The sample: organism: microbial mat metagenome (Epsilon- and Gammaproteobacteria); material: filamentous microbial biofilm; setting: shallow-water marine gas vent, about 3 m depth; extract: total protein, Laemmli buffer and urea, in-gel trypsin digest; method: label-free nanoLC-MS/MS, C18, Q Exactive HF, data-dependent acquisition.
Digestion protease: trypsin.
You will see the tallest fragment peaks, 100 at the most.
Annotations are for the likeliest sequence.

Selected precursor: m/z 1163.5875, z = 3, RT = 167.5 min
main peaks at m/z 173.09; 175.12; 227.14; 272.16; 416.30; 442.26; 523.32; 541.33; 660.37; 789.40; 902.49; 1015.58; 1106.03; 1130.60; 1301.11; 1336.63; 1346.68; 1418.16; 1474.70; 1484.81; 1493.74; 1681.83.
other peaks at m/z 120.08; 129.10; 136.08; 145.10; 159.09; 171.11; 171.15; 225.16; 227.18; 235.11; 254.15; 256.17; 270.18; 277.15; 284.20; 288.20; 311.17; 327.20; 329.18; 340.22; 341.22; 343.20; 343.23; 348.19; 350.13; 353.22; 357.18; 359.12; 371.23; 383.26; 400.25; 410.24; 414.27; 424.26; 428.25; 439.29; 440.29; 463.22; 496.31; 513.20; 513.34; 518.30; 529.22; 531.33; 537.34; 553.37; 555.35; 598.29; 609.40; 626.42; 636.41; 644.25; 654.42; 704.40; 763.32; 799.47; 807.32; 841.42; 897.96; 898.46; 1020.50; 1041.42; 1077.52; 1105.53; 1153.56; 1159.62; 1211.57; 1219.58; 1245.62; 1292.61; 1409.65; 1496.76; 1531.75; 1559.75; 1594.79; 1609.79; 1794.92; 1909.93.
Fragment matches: imm F at 120.08; imm Y at 136.08; a2 at 145.10; internal AV at 171.11; b2 at 173.09; y1 at 175.12; internal LL at 227.18; internal YA at 235.11; b3-H2O at 254.15; internal VVG at 256.17; internal AVV at 270.18; b3 at 272.16; internal LY at 277.15; internal GLL at 284.20; y2 at 288.20; internal AVVG at 327.20; a4 at 343.23; internal LYA at 348.19; internal AYD at 350.13; b4-H2O at 353.22; internal NED at 359.12; b4 at 371.23; internal VGLL at 383.26; a5 at 400.25; b5-H2O at 410.24; y3 at 416.30; b5 at 428.25; internal AYDL at 463.22; internal YAYD at 513.20; a6 at 513.34; b6-H2O at 523.32; y4 at 531.33; b6 at 541.33; a7 at 626.42; b7-H2O at 636.41; b7 at 654.42; y5 at 660.37; y6 at 789.40; b8-H2O at 799.47; y14^2 at 841.42; y15^2 at 897.96; y15^2 isotope at 898.46; y7 at 902.49; y8 at 1015.58; y19^2 at 1105.53; y19^2 isotope at 1106.03; y9 at 1130.60; y20-NH3^2 at 1153.56; y21^2 at 1219.58; y10 at 1245.62; y22-NH3^2 at 1292.61; y22^2 at 1301.11; y23^2 at 1336.63; y11 at 1346.68; y24-NH3^2 at 1409.65; y24^2 at 1418.16; y25^2 at 1474.70; y12 at 1493.74; y27^2 at 1559.75; y13 at 1594.79; y14 at 1681.83; y15 at 1794.92; y16 at 1909.93
Candidates: {"TAVVGLLYAYDLGNEDISTFTDDILEEDKIR": "99%"}
PTMs: none
Calculated monoisotopic mass: 3487.7246 Da
Share of listed intensity explained: 77%
Bond coverage: 26 of 30
Measured neutral mass: 3487.741 Da
Order not fixed by the main ion series: T1-A2, D11-L12, G13-E15